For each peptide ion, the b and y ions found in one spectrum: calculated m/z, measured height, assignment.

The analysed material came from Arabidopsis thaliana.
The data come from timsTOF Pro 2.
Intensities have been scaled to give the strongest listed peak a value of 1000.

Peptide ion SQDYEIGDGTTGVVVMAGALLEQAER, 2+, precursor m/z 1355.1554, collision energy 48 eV
(503.257 200) [y4]
(623.231 917) [b5]
(632.300 558) [y5]
(736.315 542) [b6]
(908.363 492) [b8]
(929.505 442) [y8]
(986.527 375) [y9]
(1057.564 1000) [y10]
(1188.604 392) [y11]
(1386.741 283) [y13]

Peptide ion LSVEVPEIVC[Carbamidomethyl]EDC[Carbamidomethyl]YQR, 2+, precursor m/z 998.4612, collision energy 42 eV
(303.178 1000) [y2]
(429.234 722) [b4]
(466.241 642) [y3]
(528.303 615) [b5]
(625.356 48) [b6]
(626.271 241) [y4]
(966.551 235) [b9]
(1030.372 588) [y7]
(1129.440 257) [y8]
(1468.620 294) [y11]
(1567.688 658) [y12]

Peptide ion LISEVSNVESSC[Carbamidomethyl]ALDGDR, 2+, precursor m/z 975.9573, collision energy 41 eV
(443.250 455) [b4]
(462.194 563) [y4]
(575.278 818) [y5]
(806.346 655) [y7]
(842.462 364) [b8]
(893.378 427) [y8]
(971.504 909) [b9]
(980.410 664) [y9]
(1109.453 700) [y10]
(1208.521 1000) [y11]
(1322.564 754) [y12]
(1376.636 400) [b13]
(1409.596 736) [y13]

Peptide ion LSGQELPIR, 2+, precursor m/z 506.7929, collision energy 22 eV
(385.256 688) [y3]
(386.203 1000) [b4]
(498.340 835) [y4]
(515.246 220) [b5]
(627.382 605) [y5]
(628.330 761) [b6]
(755.441 807) [y6]
(812.462 761) [y7]
(899.495 495) [y8]